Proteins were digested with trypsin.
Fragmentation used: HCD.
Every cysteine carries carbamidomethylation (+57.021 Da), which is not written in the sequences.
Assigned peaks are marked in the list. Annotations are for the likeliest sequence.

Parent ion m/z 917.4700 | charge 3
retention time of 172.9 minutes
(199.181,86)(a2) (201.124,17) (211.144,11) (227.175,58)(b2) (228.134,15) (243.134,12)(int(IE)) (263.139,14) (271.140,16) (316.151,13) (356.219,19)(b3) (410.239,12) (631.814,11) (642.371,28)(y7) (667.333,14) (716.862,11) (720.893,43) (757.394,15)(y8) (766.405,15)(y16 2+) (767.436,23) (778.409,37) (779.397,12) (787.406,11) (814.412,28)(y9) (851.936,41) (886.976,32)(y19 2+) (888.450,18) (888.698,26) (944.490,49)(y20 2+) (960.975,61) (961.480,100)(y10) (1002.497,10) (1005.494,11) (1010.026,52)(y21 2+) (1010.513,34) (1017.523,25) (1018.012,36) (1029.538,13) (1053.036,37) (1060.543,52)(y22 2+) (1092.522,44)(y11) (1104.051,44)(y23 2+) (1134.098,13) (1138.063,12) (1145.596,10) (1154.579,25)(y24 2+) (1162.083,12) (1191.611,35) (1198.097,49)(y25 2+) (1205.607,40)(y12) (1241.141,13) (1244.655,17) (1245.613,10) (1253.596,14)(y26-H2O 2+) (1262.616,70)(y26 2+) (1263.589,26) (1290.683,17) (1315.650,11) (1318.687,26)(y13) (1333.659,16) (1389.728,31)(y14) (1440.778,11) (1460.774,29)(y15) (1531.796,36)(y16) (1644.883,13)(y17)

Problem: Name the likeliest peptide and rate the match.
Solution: {"LIESTSTMDGAIAAALLMFGDAGGGPRK": "confident"}

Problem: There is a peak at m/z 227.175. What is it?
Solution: You are looking at b2 at m/z 227.175, which corresponds to the first 2 residues (LI), charge 1+.

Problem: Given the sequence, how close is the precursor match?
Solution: The m/z calculates to 917.4666, so the error is +3.7 ppm.

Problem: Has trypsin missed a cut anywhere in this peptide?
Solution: 1, after R27.

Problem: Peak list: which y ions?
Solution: y7, y8, y9, y10, y11, y12, y13, y14, y15, y16, y17, y19, y20, y21, y22, y23, y24, y25 and y26.